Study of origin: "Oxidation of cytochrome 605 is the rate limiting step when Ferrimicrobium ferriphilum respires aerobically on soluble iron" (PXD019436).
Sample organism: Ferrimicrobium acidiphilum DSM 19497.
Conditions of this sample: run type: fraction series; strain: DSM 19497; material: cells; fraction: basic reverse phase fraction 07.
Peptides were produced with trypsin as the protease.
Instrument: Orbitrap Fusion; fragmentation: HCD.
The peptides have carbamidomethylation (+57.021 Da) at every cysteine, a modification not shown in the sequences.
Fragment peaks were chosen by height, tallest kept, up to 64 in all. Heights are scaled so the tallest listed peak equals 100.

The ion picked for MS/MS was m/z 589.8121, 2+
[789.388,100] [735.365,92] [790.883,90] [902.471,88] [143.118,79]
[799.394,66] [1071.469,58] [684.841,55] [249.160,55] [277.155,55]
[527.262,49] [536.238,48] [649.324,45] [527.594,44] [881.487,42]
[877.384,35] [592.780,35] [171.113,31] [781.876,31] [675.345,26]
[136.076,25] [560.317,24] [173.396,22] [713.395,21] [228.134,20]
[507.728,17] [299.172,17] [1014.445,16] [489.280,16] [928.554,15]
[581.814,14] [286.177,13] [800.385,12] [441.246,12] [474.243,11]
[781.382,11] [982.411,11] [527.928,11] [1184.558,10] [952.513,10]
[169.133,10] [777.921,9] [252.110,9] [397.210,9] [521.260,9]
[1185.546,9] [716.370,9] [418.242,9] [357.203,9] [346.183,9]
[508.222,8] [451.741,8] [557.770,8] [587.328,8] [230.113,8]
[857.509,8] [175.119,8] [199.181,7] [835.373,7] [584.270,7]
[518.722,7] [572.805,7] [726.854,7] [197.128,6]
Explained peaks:
175.119	y1
418.242	y4
489.280	y5
560.317	y6
675.345	y7
789.388	y8
902.471	y9
451.741	y9++
277.155	b2
249.160	a2
136.076	imm(Y)
Candidates:
1. YLINDAATAAR: confident, 99%
PTMs: none
Molecular formula: C51H83N15O17
Error: +0.4 ppm
Matched intensity: 25%
Bond coverage: 7 of 10
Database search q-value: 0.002
Taxon: Ferrimicrobium acidiphilum
Neutral mass: 1177.610 Da